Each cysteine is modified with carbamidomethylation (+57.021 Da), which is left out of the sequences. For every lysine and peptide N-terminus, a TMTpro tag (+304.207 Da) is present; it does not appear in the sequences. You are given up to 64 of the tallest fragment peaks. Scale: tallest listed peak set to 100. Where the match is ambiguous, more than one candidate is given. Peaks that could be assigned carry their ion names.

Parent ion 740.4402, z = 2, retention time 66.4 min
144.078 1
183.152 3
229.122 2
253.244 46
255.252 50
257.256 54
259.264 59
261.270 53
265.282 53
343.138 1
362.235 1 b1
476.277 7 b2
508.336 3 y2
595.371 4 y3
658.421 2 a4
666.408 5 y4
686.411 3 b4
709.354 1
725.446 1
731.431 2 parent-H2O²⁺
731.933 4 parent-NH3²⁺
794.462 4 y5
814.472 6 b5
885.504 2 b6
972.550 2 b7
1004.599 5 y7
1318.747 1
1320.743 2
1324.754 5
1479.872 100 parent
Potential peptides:
1) GNPIQASGK, 90%
Calculated mass: 1478.8702 Da
Precursor mass error: -3.0 ppm
Backbone bonds with an ion: 6 of 8
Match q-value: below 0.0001
Neutral mass: 1478.866 Da
Order not fixed by the main ion series: P3-I4, G8-K9

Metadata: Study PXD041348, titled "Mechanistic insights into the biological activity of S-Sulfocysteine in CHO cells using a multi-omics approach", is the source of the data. The sample was prepared from Cricetulus griseus. Recorded for this sample: run type: fraction series; strain: CHO-K1 GS; material: cells; extract: tryptic peptides, high pH reversed-phase fraction; fraction: fraction 3. Proteins were cut into peptides with trypsin. Instrument | timsTOF Pro.